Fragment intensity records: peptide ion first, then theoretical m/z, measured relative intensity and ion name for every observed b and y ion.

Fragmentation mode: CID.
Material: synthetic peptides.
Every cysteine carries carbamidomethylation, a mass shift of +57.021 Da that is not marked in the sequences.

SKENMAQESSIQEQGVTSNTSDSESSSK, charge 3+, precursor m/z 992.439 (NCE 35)
321.177 20 y3
408.209 60 y4
459.220 20 b4
503.219 30 b9++
521.220 30 y10++
537.251 30 y5
546.735 10 b10++
564.736 10 y11++
590.260 70 b5
615.260 40 y12++
624.284 140 y6
661.297 120 b6
664.794 20 y13++
693.305 40 y14++
731.828 60 b13++
739.310 90 y7
757.334 120 y15++
789.356 140 b7
795.857 130 b14++
821.856 60 y16++
824.368 130 b15++
826.342 280 y8
873.902 390 b16++
885.885 190 y17++
918.399 180 b8
924.426 230 b17++
927.390 230 y9
942.427 90 y18++
967.942 100 b18++
1005.431 70 b9
1024.963 100 b19++
1029.459 90 y20++
1041.433 260 y10
1075.487 140 b20++
1092.463 60 b10
1093.980 140 y21++
1119.003 80 b21++
1128.465 519 y11
1158.010 60 y22++
1176.516 70 b22++
1193.528 140 y23++
1205.547 250 b11
1220.032 50 b23++
1229.513 999 y12
1259.048 20 y24++
1284.554 110 b24++
1316.070 40 y25++
1328.070 30 b25++
1328.581 120 y13
1333.605 120 b12
1371.586 40 b26++
1380.591 50 y26++
1385.603 310 y14
1415.102 60 b27++
1444.639 10 y27++
1462.648 100 b13
1513.661 60 y15
1590.706 50 b14
1642.704 20 y16
1647.728 20 b15
1746.796 30 b16
1770.762 20 y17

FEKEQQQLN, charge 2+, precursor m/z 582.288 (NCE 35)
246.145 133 y2
277.118 483 b2
374.203 200 y3
395.690 33 b6++
405.213 250 b3
459.719 283 b7++
502.262 916 y4
508.754 483 y8++
516.261 999 b8++
534.256 366 b4
630.321 83 y5
662.314 300 b5
759.363 133 y6
790.373 416 b6
887.458 599 y7
918.432 416 b7
1016.501 50 y8
1031.516 616 b8

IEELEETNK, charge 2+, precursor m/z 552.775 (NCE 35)
243.134 350 b2
261.156 20 y2
362.203 70 y3
372.177 170 b3
431.711 10 y7++
485.261 110 b4
491.246 150 y4
496.233 20 y8++
614.303 70 b5
620.289 270 y5
733.373 280 y6
743.346 60 b6
844.393 100 b7
862.415 999 y7
958.436 20 b8
991.458 110 y8

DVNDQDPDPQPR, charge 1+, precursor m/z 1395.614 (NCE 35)
497.283 999 y4
709.363 400 y6
952.448 100 y8
1280.587 170 y11

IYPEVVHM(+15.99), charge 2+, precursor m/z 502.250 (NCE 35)
166.053 20 y1
277.155 360 b2
303.112 20 y2
364.176 999 y6++
402.181 20 y3
419.727 50 b7++
445.707 20 y7++
602.318 10 b5
630.292 10 y5
701.387 10 b6
727.344 969 y6
838.446 20 b7

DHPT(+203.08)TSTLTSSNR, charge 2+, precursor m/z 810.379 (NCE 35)
253.093 619 b2
350.146 30 b3
376.194 20 y3
433.222 20 y8++
463.226 100 y4
564.274 200 y5
654.273 20 b4
677.358 130 y6
684.336 290 y11++
723.323 20 b12++
752.866 639 y12++
755.321 20 b5
778.405 210 y7
865.437 180 y8
966.485 200 y9
1056.484 30 b8
1157.532 30 b9
1270.612 30 y10
1367.665 999 y11

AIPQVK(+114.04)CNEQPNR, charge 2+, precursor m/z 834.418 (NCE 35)
386.215 50 y3
514.273 20 y4
742.357 999 y11++
757.359 10 y6
917.389 20 y7
1154.562 10 b9
1159.527 30 y8
1258.596 10 y9
1282.621 30 b10